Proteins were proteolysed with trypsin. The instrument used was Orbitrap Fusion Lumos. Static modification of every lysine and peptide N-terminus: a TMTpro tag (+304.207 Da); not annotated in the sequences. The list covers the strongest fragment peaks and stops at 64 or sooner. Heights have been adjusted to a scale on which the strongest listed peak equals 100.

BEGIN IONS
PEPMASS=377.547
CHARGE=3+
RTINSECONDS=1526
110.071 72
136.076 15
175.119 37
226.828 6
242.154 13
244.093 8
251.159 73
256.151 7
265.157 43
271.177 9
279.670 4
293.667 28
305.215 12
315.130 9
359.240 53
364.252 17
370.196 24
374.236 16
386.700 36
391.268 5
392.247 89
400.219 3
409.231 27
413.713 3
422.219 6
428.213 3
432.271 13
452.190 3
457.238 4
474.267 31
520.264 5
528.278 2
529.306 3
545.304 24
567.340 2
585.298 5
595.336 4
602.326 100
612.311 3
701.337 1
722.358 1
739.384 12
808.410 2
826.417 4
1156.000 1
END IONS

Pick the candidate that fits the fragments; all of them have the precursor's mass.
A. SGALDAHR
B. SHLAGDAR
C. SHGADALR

C: SHGADALR.

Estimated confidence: 0.99
Explained peaks:
y1 175.119
y3 359.240
y4 474.267
y5 545.304
y6 602.326
y7 739.384
y7++ 370.196
b1 392.247
b2 529.306
b2++ 265.157
b3++ 293.667
b5++ 386.700
b6++ 422.219
y2-NH3 271.177
y4-NH3 457.238
y5-NH3 528.278
y6-NH3 585.298
y7-NH3 722.358
b2-H2O++ 256.151
a1 364.252
internal GAD 244.093
internal GADA 315.130
immonium H 110.071
tag ion 305.215